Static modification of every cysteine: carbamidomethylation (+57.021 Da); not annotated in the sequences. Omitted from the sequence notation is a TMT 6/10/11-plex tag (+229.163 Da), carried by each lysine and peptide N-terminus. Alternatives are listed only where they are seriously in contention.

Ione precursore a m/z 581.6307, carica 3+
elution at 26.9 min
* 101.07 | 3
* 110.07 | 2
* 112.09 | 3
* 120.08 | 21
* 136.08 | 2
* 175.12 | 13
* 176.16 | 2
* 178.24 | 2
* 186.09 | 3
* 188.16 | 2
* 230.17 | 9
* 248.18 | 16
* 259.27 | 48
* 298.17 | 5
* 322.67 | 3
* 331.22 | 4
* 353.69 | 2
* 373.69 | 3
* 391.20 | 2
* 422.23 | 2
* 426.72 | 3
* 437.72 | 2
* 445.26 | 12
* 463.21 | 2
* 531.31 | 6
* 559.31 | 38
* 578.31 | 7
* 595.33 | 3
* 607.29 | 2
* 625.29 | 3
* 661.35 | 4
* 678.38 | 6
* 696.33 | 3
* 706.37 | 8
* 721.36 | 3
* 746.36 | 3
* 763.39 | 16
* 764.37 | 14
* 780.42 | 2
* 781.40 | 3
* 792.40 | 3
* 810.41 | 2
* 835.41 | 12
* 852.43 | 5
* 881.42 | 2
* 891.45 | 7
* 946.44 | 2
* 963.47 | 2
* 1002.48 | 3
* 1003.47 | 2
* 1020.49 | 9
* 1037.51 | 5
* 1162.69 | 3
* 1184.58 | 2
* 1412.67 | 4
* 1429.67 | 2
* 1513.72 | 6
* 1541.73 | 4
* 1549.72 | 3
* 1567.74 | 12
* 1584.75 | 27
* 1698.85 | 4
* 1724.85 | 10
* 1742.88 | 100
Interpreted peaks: y1 +R = 175.12; y4 +TYR = 595.33; y4(2+) = 298.17; y6 +GE = 781.40; y6(2+) = 391.20; y7 +A = 852.43; y7(2+) = 426.72; y9 +GQ = 1037.51; y10 +F = 1184.58; b1 +T = 331.22; b2 +N = 445.26; b3 +N = 559.31; b4 +F = 706.37; b5 +G = 763.39; b6 +Q = 891.45; b11 = 1412.67; y4-17 = 578.31; y6-17 = 764.37; y7-17 = 835.41; y8-17 = 963.47; y9-17 = 1020.49; b5-17 = 746.36; b8-17 = 1002.48; a3 = 531.31; a4 = 678.38; precursor = 1742.88; GQ internal = 186.09; imm(Q) = 101.07; imm(R-17) = 112.09; imm(F) = 120.08; imm(Y) = 136.08; tag ion = 230.17
Sequence: TNNFGQAGETYRR
Estimated confidence: very high, 99%
Chemical formula: C71[13C]4H116N23[15N]O24
Theoretical neutral mass: 1741.8699 Da
Precursor mass error: +0.2 ppm
Bonds covered: 10 of 12
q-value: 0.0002
Protein match: Catalase X (katX, P94377)
Order not shown by the fragments: G8-E9, T10-Y11

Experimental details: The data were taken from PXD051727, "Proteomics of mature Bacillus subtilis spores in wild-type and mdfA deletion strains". The sample derives from Bacillus subtilis PY79. The protease used was trypsin. Measured on Orbitrap Fusion.